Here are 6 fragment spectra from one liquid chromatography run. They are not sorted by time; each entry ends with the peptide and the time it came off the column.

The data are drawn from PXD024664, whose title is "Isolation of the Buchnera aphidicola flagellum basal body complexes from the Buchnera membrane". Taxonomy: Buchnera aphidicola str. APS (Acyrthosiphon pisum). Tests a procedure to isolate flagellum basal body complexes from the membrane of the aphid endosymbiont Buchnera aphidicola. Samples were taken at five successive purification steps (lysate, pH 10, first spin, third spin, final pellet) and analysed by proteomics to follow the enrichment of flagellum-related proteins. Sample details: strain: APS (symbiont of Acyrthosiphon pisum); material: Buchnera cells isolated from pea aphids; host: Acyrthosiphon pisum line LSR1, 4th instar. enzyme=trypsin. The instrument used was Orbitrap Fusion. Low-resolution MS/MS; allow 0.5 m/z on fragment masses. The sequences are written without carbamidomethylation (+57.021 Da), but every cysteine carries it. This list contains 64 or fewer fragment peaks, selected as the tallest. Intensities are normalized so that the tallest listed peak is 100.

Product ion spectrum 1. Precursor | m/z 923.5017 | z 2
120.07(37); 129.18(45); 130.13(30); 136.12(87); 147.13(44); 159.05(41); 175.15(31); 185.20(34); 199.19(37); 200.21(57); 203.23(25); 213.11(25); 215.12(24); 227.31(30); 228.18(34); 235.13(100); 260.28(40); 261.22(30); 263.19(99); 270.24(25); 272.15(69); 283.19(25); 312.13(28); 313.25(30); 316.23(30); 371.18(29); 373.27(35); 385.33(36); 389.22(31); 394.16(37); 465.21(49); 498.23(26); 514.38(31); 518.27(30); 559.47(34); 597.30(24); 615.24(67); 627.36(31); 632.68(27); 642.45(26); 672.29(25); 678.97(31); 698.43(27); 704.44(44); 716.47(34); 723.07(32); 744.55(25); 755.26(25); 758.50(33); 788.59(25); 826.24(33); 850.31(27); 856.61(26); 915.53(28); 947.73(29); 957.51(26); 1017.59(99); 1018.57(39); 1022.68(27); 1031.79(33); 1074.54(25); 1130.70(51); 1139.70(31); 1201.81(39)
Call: SALLLM[Oxidation]AIGSDQAGEILK - confident, 99%
Ions assigned:
m/z 147.13: y1+ +K
m/z 260.28: y2+ +L
m/z 373.27: y3+ +I
m/z 559.47: y5+ +GE
m/z 758.50: y7+ +QA
m/z 1017.59: y10+ +GSD
m/z 1130.70: y11+ +I
m/z 1201.81: y12+ +A
m/z 159.05: b2+ +SA
m/z 272.15: b3+ +L
m/z 385.33: b4+ +L
m/z 716.47: b7+ +LM[Oxidation]A
m/z 129.18: y1-H2O+
m/z 856.61: y8-NH3+
m/z 627.36: b6-H2O+
m/z 698.43: b7-H2O+
m/z 1018.57: y10+ isotope
Retention time: 45.9 min

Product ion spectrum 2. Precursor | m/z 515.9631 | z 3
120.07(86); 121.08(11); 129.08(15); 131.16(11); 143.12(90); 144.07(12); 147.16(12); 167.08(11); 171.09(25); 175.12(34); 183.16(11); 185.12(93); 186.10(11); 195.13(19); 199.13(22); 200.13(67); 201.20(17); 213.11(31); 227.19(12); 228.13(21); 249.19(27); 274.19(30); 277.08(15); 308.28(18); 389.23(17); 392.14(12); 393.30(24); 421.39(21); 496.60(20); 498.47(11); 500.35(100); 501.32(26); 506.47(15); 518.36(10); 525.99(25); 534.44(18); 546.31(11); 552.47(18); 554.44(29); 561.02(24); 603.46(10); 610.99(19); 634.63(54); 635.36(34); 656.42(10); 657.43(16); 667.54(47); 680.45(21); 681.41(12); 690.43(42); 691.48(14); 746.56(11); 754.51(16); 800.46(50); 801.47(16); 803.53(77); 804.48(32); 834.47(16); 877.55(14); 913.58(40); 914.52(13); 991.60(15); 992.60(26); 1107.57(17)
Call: VILIGHLGQDPEVR - confident, 99%
Ions assigned:
m/z 175.12: y1+ +R
m/z 274.19: y2+ +V
m/z 500.35: y4+ +PE
m/z 800.46: y7+ +GQD
m/z 913.58: y8+ +L
m/z 525.99: y9++ +H
m/z 1107.57: y10+ +G
m/z 554.44: y10++
m/z 610.99: y11++ +I
m/z 667.54: y12++ +L
m/z 213.11: b2+ +VI
m/z 746.56: b7+
m/z 803.53: b8+ +G
m/z 195.13: b2-H2O+
m/z 421.39: b4-H2O+
m/z 393.30: b8-H2O++
m/z 185.12: a2+
m/z 308.28: b3-H2O+ or y5++
m/z 501.32: y4+ isotope
m/z 801.47: y7+ isotope
m/z 804.48: b8+ isotope
m/z 914.52: y8+ isotope
Retention time: 30.5 min

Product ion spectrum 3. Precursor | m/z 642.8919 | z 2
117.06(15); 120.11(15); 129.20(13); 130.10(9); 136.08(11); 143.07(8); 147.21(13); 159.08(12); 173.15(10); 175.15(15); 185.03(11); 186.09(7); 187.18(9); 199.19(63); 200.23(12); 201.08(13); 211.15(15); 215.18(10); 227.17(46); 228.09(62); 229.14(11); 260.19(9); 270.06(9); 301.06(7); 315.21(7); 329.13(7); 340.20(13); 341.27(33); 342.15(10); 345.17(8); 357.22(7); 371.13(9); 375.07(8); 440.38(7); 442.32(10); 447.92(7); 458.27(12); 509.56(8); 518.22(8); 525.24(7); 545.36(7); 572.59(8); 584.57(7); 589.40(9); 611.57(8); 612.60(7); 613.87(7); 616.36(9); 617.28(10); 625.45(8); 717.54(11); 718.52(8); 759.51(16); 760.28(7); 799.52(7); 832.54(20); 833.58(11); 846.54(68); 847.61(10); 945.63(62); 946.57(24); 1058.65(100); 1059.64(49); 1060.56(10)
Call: IILIDTAGLDIK - confident, 99%
Ions assigned:
m/z 147.21: y1+ +K
m/z 260.19: y2+ +I
m/z 545.36: y5+ +GLD
m/z 616.36: y6+ +A
m/z 717.54: y7+ +T
m/z 832.54: y8+ +D
m/z 945.63: y9+ +I
m/z 1058.65: y10+ +L
m/z 227.17: b2+ +II
m/z 340.20: b3+ +L
m/z 129.20: y1-H2O+
m/z 357.22: y3-H2O+
m/z 199.19: a2+
m/z 833.58: y8+ isotope
m/z 946.57: y9+ isotope
m/z 1059.64: y10+ isotope
Retention time: 43.5 min

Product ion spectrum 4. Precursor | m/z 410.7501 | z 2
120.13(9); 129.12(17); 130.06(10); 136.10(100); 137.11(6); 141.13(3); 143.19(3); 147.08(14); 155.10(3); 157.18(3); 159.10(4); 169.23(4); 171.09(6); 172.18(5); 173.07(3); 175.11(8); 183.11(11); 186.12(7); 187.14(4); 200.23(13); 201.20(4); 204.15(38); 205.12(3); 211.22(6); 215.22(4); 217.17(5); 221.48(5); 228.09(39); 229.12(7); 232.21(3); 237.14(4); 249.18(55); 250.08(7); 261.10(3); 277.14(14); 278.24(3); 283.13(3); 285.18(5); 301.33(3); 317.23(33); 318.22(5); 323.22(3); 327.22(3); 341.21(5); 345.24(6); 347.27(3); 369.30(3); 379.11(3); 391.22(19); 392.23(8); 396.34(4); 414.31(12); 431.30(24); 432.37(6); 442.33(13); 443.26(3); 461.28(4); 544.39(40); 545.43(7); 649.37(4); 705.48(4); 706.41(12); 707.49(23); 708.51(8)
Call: LYINLGK - confident, 99%
Ions assigned:
m/z 147.08: y1+ +K
m/z 204.15: y2+ +G
m/z 317.23: y3+ +L
m/z 431.30: y4+ +N
m/z 544.39: y5+ +I
m/z 707.49: y6+ +Y
m/z 277.14: b2+ +LY
m/z 129.12: y1-H2O+
m/z 186.12: y2-H2O+
m/z 414.31: y4-NH3+
m/z 249.18: a2+
m/z 136.10: immonium Y
m/z 432.37: y4+ isotope
m/z 545.43: y5+ isotope
m/z 708.51: y6+ isotope
Retention time: 28.3 min

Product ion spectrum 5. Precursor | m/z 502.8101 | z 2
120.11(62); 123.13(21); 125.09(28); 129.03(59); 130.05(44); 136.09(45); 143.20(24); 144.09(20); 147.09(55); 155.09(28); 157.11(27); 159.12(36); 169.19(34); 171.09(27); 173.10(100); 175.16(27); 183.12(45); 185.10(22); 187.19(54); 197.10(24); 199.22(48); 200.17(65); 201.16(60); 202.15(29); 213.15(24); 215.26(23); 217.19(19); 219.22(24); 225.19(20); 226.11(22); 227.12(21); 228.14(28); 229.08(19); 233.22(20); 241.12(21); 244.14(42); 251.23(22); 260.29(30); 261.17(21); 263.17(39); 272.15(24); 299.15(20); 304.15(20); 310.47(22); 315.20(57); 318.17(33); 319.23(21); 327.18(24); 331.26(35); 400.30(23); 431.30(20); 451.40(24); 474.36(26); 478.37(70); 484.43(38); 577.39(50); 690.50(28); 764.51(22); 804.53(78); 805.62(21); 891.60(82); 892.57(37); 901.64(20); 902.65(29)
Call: LSNIVFAIK - confident, 99%
Ions assigned:
m/z 147.09: y1+ +K
m/z 260.29: y2+ +I
m/z 331.26: y3+ +A
m/z 478.37: y4+ +F
m/z 577.39: y5+ +V
m/z 690.50: y6+ +I
m/z 804.53: y7+ +N
m/z 891.60: y8+ +S
m/z 315.20: b3+ +LSN
m/z 183.12: b2-H2O+
m/z 173.10: a2+
m/z 400.30: a4+
m/z 120.11: immonium F
m/z 805.62: y7+ isotope
m/z 892.57: y8+ isotope
Retention time: 35.7 min

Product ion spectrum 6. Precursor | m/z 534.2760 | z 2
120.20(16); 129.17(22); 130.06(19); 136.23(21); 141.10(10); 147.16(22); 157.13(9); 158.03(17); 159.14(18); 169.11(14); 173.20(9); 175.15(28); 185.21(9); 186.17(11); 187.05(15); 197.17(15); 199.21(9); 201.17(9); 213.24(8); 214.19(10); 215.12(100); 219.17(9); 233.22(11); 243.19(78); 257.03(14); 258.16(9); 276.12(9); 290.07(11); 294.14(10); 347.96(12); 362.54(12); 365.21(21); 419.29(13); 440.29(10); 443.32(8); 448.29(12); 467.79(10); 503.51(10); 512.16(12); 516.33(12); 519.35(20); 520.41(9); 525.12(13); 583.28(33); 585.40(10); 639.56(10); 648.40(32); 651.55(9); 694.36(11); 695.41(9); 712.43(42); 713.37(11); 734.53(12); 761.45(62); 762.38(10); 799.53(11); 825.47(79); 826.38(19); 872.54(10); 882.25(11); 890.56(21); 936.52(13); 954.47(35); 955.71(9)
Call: IEIEAM[Oxidation]AFK - confident, 99%
Ions assigned:
m/z 147.16: y1+ +K
m/z 294.14: y2+ +F
m/z 365.21: y3+ +A
m/z 512.16: y4+ +M[Oxidation]
m/z 583.28: y5+ +A
m/z 712.43: y6+ +E
m/z 825.47: y7+ +I
m/z 954.47: y8+ +E
m/z 243.19: b2+ +IE
m/z 129.17: y1-H2O+
m/z 694.36: y6-H2O+
m/z 936.52: y8-H2O+
m/z 215.12: a2+
m/z 120.20: immonium F
m/z 713.37: y6+ isotope
m/z 826.38: y7+ isotope
Retention time: 28.3 min